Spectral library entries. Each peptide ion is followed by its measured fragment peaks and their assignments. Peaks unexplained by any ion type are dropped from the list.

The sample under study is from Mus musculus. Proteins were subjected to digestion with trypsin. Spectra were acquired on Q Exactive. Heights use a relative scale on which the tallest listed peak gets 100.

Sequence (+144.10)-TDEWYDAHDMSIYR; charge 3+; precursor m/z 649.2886
102.055, 12% <imm E>
110.071, 60% <imm H>
136.076, 100% <imm Y>
145.109, 34% <tag ion>
158.093, 15% <y1-NH3>
159.092, 20% <imm W>
175.119, 38% <y1>
187.072, 14% <internal DA>
209.103, 11% <internal AH>
253.093, 13% <internal HD>
321.155, 13% <y2-NH3>
361.184, 19% <b2>
461.217, 18% <y7^2>
490.227, 37% <b3>
538.299, 13% <y4>
639.266, 11% <b9^2>
669.339, 49% <y5>
676.306, 25% <b4>
784.366, 60% <y6>
921.425, 14% <y7>
954.396, 32% <b6>
992.463, 9% <y8>
ID confidence: 0.99